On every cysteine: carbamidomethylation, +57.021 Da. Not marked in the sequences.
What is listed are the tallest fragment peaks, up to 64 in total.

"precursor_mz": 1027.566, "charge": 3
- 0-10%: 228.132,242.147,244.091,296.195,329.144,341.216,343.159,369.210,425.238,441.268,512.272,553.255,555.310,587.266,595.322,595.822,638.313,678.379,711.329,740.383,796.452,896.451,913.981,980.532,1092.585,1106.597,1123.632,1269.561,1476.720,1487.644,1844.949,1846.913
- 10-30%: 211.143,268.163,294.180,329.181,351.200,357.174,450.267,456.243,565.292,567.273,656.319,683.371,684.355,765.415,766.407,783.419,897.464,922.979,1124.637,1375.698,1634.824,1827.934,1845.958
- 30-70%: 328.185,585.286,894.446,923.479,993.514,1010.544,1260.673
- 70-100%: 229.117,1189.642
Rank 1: DLVLQDVNILLPLGTTDAPVVESIDGVFK
Conf.: very strong, 99%
Mods: none
Calculated mass: 3079.6693 Da
Share of listed intensity explained: 80%
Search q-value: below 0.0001
Order not fixed by the main ion series: D1-L2, Q5-D6, P12-L13, G14-T16, G26-V27, F28-K29
Interpreted peaks: 211.143 is int LP; 228.132 is int NI; 229.117 is b2; 242.147 is int LQ; 244.091 is int QD; 268.163 is int PLG; 294.180 is y2; 296.195 is int PVV; 328.185 is b3; 329.144 is int DVN; 341.216 is int VLQ; 343.159 is int QDV; 357.174 is int LQD; 369.210 is int PLGT; 425.238 is int PVVE; 441.268 is b4; 450.267 is y4; 456.243 is int VLQD; 512.272 is int PVVES; 565.292 is y5; 585.286 is int PLGTTD; 595.322 is y11^2; 595.822 is y11^2 13C; 678.379 is y6; 684.355 is b6; 765.415 is y7; 783.419 is b7; 894.446 is y8; 897.464 is b8; 913.981 is y18-H2O^2; 922.979 is y18^2; 923.479 is y18^2 13C; 993.514 is y9; 1010.544 is b9; 1092.585 is y10; 1106.597 is b10-NH3; 1123.632 is b10; 1189.642 is y11; 1260.673 is y12; 1375.698 is y13; 1634.824 is y16; 1827.934 is y18-NH3; 1844.949 is y18

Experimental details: The sample is from Phaeodactylum tricornutum. Recorded for this sample: material: cells. The peptides come from proteins digested with trypsin. Analysis was carried out on Q Exactive Plus.